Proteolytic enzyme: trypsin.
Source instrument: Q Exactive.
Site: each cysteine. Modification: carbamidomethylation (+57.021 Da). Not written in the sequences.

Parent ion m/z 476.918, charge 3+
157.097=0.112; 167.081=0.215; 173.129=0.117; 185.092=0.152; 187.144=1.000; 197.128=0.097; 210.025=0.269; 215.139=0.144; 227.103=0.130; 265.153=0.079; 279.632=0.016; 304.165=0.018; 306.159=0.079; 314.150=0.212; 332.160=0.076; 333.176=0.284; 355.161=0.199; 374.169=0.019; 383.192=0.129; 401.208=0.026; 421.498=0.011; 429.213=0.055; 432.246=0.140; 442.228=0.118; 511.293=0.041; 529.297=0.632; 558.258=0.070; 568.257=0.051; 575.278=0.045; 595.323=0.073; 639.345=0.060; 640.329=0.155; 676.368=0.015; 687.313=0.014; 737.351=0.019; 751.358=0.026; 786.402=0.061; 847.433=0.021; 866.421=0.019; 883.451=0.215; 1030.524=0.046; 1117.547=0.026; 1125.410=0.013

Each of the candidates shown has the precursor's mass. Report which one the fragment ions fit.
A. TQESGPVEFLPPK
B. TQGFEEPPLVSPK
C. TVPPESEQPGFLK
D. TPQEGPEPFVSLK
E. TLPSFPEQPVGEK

Selected: E, TLPSFPEQPVGEK. Per candidate, the matched b and y ions number 0 for A, 0 for B, 0 for C, 0 for D and 10 for E.

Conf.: confident
Matched peaks: 157.097: int(VG), 167.081: int(PS-H2O), 185.092: int(PS), 187.144: a2, 197.128: b2-H2O, 215.139: b2, 227.103: int(PE), 265.153: y5++, 314.150: int(PSF-H2O), 332.160: int(PSF), 333.176: y3, 355.161: int(PEQ), 374.169: int(FPE), 383.192: int(PVGE), 429.213: int(PSFP), 432.246: y4, 442.228: y8++, 511.293: y5-H2O, 529.297: y5, 558.258: int(PSFPE), 639.345: y6-H2O, 640.329: y6-NH3, 786.402: y7, 866.421: y8-NH3, 883.451: y8, 1030.524: y9, 1117.547: y10